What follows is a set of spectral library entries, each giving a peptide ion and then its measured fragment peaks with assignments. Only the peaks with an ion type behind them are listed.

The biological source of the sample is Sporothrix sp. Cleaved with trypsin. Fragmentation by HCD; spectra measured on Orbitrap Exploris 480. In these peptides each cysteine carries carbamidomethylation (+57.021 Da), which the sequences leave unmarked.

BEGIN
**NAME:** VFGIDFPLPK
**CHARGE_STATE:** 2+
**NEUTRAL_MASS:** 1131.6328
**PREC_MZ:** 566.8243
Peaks
120.081 <999> Imm-F
129.102 <225> y1-18
130.086 <72> y1-17
143.118 <85> internal GI-28
147.113 <139> y1
171.113 <62> internal GI
183.149 <120> internal PL-28
211.144 <78> internal PL
219.149 <430> a2
226.153 <65> y2-18
244.165 <368> y2
247.144 <112> b2
304.165 <103> b3
601.372 <127> y5
716.396 <94> y6
886.502 <286> y8
1033.579 <85> y9
END
Posterior probability: 0.99

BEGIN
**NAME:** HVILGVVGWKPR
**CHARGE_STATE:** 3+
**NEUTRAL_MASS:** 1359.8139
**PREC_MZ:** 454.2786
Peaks
158.092 <316> y1-17
159.092 <355> Imm-W
175.119 <999> y1
209.141 <347> a2
237.134 <343> b2
272.172 <306> y2
520.327 <497> b5
643.370 <860> y5
742.439 <304> y6
END
Posterior probability: 0.99

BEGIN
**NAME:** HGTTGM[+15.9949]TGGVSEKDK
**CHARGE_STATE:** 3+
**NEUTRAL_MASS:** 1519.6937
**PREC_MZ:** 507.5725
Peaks
129.102 <987> y1-18
130.086 <125> y1-17
147.113 <219> y1
159.076 <102> internal GT
195.088 <220> b2
262.139 <198> y2
301.121 <241> b6^2
303.659 <107> y5^2
342.641 <239> b7-18^2
371.153 <214> b8-18^2
379.176 <117> b4-18
390.236 <254> y3
410.216 <121> y8^2
436.191 <199> b5-18
454.204 <999> b5
460.206 <132> internal SEKD
486.241 <101> prec-64^3
537.243 <175> b6-64
601.239 <326> b6
606.310 <808> y5
705.376 <142> y6
752.337 <117> b9-64
762.399 <557> y7
816.330 <213> b9
819.419 <486> y8
920.462 <263> y9
END
Posterior probability: 0.99

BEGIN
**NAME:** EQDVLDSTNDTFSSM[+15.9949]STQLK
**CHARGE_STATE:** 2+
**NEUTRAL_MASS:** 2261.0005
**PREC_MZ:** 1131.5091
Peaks
129.103 <124> y1-18
187.107 <205> internal DV-28
215.103 <103> internal DV
230.114 <136> a2
240.098 <352> b2-18
258.109 <180> b2
355.125 <999> b3-18
373.136 <364> b3
444.211 <115> a4
454.193 <422> b4-18
472.203 <323> b4
567.279 <93> b5-18
576.337 <137> y5
810.403 <129> y7
833.437 <166> y8-64
897.433 <296> y8
1044.505 <136> y9
1145.557 <131> y10
1260.584 <124> y11
1310.623 <101> y12-64
1374.641 <114> y12
1411.679 <102> y13-64
1475.671 <119> y13
1498.703 <114> y14-64
1562.720 <145> y14
1677.746 <260> y15
1790.822 <134> y16
END
Posterior probability: 0.99